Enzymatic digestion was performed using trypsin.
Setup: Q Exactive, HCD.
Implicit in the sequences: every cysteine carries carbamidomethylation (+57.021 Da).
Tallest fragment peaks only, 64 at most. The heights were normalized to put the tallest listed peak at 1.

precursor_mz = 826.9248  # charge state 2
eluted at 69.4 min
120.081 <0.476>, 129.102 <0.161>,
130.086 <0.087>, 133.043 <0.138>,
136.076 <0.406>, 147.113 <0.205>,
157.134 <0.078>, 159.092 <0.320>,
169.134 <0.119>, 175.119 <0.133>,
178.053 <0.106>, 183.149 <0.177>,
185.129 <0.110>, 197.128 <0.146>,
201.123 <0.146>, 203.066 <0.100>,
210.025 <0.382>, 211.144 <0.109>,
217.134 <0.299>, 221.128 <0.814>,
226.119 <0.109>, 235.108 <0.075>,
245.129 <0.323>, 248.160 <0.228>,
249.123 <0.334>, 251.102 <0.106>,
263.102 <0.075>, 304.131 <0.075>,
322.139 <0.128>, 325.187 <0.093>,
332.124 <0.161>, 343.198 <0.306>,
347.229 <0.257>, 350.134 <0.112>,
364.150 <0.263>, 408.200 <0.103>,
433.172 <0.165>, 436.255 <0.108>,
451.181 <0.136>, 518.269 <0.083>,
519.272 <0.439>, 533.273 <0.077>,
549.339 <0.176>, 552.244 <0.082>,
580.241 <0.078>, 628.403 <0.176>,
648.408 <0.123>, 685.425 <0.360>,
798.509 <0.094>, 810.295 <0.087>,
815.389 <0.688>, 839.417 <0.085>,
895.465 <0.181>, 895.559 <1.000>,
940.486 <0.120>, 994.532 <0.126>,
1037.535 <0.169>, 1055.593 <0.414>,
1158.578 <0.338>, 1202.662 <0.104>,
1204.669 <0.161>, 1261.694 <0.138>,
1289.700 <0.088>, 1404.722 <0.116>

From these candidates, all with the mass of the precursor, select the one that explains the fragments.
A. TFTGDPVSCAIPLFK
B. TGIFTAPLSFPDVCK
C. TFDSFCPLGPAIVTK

C (TFDSFCPLGPAIVTK). b and y ions with a match: 3 for A, 1 for B and 14 for C.

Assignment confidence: near certain
Marked peaks: 120.081: imm(F), 129.102: y1-H2O, 130.086: y1-NH3, 133.043: imm(C(cam)), 147.113: y1, 157.134: int AI-CO, 183.149: int PL-CO, 185.129: int AI, 201.123: int VT, 203.066: int DS, 211.144: int PL, 221.128: a2, 226.119: int GPA, 235.108: int SF, 248.160: y2, 249.123: b2, 263.102: int FD, 332.124: int FDS-H2O, 347.229: y3, 350.134: int FDS, 364.150: b3, 433.172: b4-H2O, 436.255: int PLGPA, 451.181: b4, 549.339: int PLGPAI, 580.241: b5-H2O, 628.403: y6, 685.425: y7, 798.509: y8, 895.559: y9, 1055.593: y10, 1202.662: y11, 1289.700: y12, 1404.722: y13